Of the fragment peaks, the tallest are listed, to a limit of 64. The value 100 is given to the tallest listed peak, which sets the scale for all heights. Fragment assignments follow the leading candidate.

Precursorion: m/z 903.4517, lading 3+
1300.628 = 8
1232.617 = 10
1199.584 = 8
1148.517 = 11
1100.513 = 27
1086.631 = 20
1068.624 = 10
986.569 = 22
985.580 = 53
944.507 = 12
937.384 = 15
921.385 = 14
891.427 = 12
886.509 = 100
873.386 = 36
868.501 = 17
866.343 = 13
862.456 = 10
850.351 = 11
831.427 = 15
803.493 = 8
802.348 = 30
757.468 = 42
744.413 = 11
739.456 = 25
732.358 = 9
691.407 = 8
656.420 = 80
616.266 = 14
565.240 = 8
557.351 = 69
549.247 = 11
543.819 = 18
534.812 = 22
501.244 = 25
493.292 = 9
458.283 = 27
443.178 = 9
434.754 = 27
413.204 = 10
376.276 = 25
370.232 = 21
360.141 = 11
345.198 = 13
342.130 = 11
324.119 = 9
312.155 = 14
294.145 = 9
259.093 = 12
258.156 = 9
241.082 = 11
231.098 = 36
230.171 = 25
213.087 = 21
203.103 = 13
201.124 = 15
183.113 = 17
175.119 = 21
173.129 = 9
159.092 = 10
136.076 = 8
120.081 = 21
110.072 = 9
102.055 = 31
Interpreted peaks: 175.119 is y1 | 565.240 is y4 | 866.343 is y6 | 937.384 is y7 | 345.198 is b1 | 458.283 is b2 | 557.351 is b3 | 656.420 is b4 | 757.468 is b5 | 886.509 is b6 | 985.580 is b7 | 1086.631 is b8 | 258.156 is y2-CH4SO | 501.244 is y4-CH4SO | 616.266 is y5-CH4SO | 802.348 is y6-CH4SO | 873.386 is y7-CH4SO | 1100.513 is y9-CH4SO | 1199.584 is y10-CH4SO | 1300.628 is y11-CH4SO | 739.456 is b5-H2O | 868.501 is b6-H2O | 1068.624 is b8-H2O | 173.129 is internal-VT-CO | 183.113 is internal-VT-H2O | 201.124 is internal-VT | 203.103 is internal-TE-CO | 213.087 is internal-TE-H2O | 231.098 is internal-TE | 241.082 is internal-EE-H2O | 259.093 is internal-EE | 342.130 is internal-TEE-H2O | 360.141 is internal-TEE | 102.055 is imm(E) | 159.092 is imm(W) | 230.171 is intact tag
What it could be:
1) [TMT6plex]-DLVVTEVTEETVNLAWDNEM[Oxidation]R - secure
Mods: a TMT 6/10/11-plex tag on the N-terminus and oxidation on M20
Calculated monoisotopic mass: 2707.3214 Da
Precursor error: +4.4 ppm
Cleavages seen: 12 of 20
Observed mass: 2707.333 Da
Residues the ladder does not order: E9-L14, W16-D17, N18-M20

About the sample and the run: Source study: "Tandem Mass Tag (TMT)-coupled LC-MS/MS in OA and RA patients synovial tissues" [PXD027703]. The sample was obtained from Homo sapiens. Protease used: trypsin. Instrument = Q Exactive; fragmentation = HCD.